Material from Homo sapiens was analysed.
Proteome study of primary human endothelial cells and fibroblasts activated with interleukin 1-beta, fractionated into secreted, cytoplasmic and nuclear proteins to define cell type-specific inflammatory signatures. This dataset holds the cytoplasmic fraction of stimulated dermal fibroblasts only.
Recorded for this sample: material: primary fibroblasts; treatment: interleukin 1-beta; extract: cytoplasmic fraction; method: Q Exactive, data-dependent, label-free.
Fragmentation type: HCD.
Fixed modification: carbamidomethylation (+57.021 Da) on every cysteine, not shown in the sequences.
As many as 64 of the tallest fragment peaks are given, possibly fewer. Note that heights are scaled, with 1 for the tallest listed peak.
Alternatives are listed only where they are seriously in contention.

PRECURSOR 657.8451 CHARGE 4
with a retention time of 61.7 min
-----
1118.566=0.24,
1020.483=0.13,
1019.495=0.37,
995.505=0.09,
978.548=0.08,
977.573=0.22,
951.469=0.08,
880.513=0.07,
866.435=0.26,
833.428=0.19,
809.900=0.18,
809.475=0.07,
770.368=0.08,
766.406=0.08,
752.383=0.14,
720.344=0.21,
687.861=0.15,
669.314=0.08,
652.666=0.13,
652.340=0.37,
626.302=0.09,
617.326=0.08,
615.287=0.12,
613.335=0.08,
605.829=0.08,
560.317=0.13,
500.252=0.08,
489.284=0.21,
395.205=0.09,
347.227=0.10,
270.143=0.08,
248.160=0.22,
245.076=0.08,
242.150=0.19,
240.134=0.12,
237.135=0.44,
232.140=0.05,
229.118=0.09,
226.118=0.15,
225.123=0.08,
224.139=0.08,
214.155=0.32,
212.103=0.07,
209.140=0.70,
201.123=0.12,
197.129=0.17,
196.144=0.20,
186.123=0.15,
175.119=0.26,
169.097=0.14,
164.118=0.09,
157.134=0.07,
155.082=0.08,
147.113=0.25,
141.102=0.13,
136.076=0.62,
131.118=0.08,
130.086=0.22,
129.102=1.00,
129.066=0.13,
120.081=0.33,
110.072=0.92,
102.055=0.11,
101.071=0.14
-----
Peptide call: GEQAIRQILDEAGKVGELCAGKER isolated at M+1 90%
Mods: only the fixed ones | Calculated monoisotopic mass: 2626.3497 Da | From protein: Vinculin (VCL, P18206) | Organism: Homo sapiens | Neutral mass: 2627.351 Da (M+1 peak)
Identified fragments: 101.071 [Q immonium], 102.055 [E immonium], 175.119 [y1], 489.284 [y4], 560.317 [y5], 652.340 [y12++], 687.861 [y13++], 720.344 [y6], 752.383 [y14++], 809.900 [y15++], 833.428 [y7], 866.435 [y16++], 1019.495 [y9], 1118.566 [y10]